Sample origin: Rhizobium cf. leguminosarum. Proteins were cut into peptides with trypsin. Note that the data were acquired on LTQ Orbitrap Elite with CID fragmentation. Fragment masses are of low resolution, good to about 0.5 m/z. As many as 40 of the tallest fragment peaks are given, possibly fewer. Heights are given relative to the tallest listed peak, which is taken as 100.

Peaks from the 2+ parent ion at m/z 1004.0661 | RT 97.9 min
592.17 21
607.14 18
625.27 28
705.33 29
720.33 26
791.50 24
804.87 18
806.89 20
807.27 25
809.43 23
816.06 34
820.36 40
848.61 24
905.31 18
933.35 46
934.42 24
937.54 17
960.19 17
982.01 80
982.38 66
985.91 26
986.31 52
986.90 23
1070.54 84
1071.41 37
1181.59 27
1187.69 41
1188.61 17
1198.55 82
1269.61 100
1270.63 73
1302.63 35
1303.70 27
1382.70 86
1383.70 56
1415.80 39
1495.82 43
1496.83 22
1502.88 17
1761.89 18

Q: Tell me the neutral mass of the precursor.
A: First m/z − 1.00728, then × 2: 2006.118 Da.

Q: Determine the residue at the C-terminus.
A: K = lysine.

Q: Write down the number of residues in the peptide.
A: Residue count: 19.

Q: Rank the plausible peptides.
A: TPLSLLLAQHIDLSAGMVK
Match probability: 99%
Other contenders: nothing close

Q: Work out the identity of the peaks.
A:
| m/z | ion |
|---|---|
| 592.17 | y6 |
| 705.33 | y7 |
| 820.36 | y8 |
| 933.35 | y9 |
| 1070.54 | y10 |
| 1198.55 | y11 |
| 1269.61 | y12 |
| 1382.70 | y13 |
| 1495.82 | y14 |
| 804.87 | y15 2+ |
| 848.61 | y16 2+ |
| 905.31 | y17 2+ |
| 625.27 | b6 |
| 809.43 | b8 |
| 937.54 | b9 |
| 1187.69 | b11 |
| 1302.63 | b12 |
| 1415.80 | b13 |
| 1502.88 | b14 |
| 816.06 | b16 2+ |
| 1761.89 | b17 |
| 1181.59 | y11-NH3 |
| 720.33 | b7-H2O |
| 791.50 | b8-H2O |
| 934.42 | y9 isotope |
| 1071.41 | y10 isotope |
| 1188.61 | b11 isotope |
| 1270.63 | y12 isotope |
| 1303.70 | b12 isotope |
| 1383.70 | y13 isotope |
| 1496.83 | y14 isotope |